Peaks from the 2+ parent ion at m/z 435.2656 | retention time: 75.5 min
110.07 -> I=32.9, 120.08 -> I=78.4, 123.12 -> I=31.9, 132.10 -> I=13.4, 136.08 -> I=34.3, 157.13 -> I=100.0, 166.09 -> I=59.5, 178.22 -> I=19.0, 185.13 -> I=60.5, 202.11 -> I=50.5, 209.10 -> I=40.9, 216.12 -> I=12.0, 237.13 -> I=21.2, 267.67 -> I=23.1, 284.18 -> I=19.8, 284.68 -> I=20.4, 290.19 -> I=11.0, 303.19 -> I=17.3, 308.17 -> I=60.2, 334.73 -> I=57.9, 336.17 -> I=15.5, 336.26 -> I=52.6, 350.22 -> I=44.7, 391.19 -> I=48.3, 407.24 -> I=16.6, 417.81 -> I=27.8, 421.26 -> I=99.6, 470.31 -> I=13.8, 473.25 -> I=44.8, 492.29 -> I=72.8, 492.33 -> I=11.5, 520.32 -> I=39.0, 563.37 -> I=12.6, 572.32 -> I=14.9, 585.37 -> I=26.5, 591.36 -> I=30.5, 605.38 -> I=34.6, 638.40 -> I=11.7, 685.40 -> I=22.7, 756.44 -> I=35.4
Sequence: LAIVHAVF - 99%
Modified residues: none
Calculated monoisotopic mass: 868.5171 Da
Precursor mass error: -0.5 ppm
Intensity explained: 52%
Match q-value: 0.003
Precursor neutral mass: 868.517 Da
Ions assigned:
110.07  imm H
120.08  imm F
157.13  a2
166.09  y1
185.13  b2
267.67  b5^2
303.19  b6^2
308.17  int(VHA)
350.22  int(IVH)
407.24  int(VHAV)
421.26  int(AIVH)
473.25  y4
572.32  y5
605.38  b6
685.40  y6
756.44  y7

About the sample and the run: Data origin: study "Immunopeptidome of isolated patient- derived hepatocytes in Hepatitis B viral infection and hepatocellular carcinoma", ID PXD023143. The origin of the sample is Homo sapiens. The peptides went into the measurement without being digested by a protease. Fragmentation was carried out by HCD, with Orbitrap Fusion Lumos as the instrument.